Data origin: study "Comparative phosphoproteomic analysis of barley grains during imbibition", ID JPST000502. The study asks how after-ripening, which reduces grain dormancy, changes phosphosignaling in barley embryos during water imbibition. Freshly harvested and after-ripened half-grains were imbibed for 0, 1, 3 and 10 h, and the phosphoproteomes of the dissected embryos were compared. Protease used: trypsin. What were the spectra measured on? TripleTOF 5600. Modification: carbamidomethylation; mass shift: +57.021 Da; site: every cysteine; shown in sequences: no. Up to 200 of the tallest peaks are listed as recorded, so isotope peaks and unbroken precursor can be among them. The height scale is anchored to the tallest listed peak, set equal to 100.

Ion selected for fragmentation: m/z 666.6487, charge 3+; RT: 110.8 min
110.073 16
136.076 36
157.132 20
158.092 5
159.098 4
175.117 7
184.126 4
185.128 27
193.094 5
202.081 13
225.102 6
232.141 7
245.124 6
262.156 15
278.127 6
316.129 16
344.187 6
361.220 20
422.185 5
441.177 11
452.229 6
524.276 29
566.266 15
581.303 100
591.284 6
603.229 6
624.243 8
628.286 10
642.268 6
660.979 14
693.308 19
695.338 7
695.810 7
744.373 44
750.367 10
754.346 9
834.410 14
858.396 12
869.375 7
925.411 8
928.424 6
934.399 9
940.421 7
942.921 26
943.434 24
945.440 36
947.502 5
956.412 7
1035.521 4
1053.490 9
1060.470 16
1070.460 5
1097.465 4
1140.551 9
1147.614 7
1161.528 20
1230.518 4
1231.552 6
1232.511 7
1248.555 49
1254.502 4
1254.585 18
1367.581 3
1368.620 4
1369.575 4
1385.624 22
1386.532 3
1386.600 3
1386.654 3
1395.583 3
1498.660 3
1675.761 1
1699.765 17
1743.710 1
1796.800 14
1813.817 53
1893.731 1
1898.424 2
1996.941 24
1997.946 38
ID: LANSNLHSTDSNYGYVSR (almost certain, 99%)
Modifications: none
Calculated monoisotopic mass: 1996.9239 Da
Precursor error: +0.2 ppm
Cleavages seen: 15 of 17
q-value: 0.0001
Residues the ladder does not order: S4-L6
Annotation: 110.073 immonium H; 136.076 immonium Y; 157.132 a2; 158.092 y1-NH3; 175.117 y1; 185.128 b2; 202.081 internal-NS; 245.124 y2-NH3; 262.156 y2; 344.187 y3-NH3; 361.220 y3; 452.229 internal-SNLH; 524.276 y4; 581.303 y5; 660.979 precursor-NH3 3+; 693.308 y12 2+; 744.373 y6; 858.396 y7; 928.424 y8-NH3; 934.399 y17-NH3 2+; 942.921 y17 2+; 945.440 y8; 1053.490 b10; 1060.470 y9; 1140.551 b11; 1161.528 y10; 1230.518 y11-H2O; 1248.555 y11; 1254.585 b12; 1367.581 y12-H2O; 1385.624 y12; 1699.765 y15; 1796.800 y16-NH3; 1813.817 y16